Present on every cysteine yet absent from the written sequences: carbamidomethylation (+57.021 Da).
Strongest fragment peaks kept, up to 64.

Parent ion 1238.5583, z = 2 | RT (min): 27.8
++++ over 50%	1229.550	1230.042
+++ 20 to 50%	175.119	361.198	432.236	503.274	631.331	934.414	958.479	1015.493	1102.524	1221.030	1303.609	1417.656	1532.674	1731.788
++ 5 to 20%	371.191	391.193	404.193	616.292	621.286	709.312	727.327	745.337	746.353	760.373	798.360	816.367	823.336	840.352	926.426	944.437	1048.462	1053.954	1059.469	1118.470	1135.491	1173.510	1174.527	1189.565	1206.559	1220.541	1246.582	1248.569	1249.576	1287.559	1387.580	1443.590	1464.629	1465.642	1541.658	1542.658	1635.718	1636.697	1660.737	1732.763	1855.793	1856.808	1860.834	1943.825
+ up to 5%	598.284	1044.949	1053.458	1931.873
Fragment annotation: 175.119 = y1 +R | 361.198 = y2 +W | 432.236 = y3 +A | 503.274 = y4 +A | 631.331 = y5 +Q | 760.373 = y6 +E | 958.479 = y8 +PT | 1015.493 = y9 +G | 1102.524 = y10 +S | 1189.565 = y11 +S | 1246.582 = y12 +G | 1303.609 = y13 +G | 1417.656 = y14 +N | 1532.674 = y15 +D | 1660.737 = y16 +Q | 1731.788 = y17 +A | 1860.834 = y18 +E | 1931.873 = y19 +A | 1053.458 = y21(2+) +SS | 371.191 = b4 | 616.292 = b7 +SSA | 745.337 = b8 +E | 816.367 = b9 +A | 944.437 = b10 +Q | 1059.469 = b11 +D | 1173.510 = b12 +N | 1287.559 = b14 +GG | 1044.949 = y21-17(2+) | 598.284 = b7-18 | 727.327 = b8-18 | 798.360 = b9-18 | 926.426 = b10-18 | 1443.590 = b16-18 | 1229.550 = p-18(2+) | 1230.042 = p-17(2+) | 1053.954 = y21(2+) iso1
First choice: LGAESSAEAQDNGGSSGPTEQAAWR
Probability correct: 0.99
Other candidates: none found
PTMs: none | Formula: C100H154N32O42 | Calculated monoisotopic mass: 2475.0898 Da | Mass error: +4.9 ppm | Explained intensity: 70% | Bonds covered: 19 of 24 | Precursor neutral mass: 2475.102 Da | Stretches of unproven order: L1-E4, P18-T19

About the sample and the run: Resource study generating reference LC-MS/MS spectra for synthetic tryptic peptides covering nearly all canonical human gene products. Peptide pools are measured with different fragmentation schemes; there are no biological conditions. Experimental condition: run type: standard. Spectra were acquired by HCD fragmentation. The peptides are synthetic standards.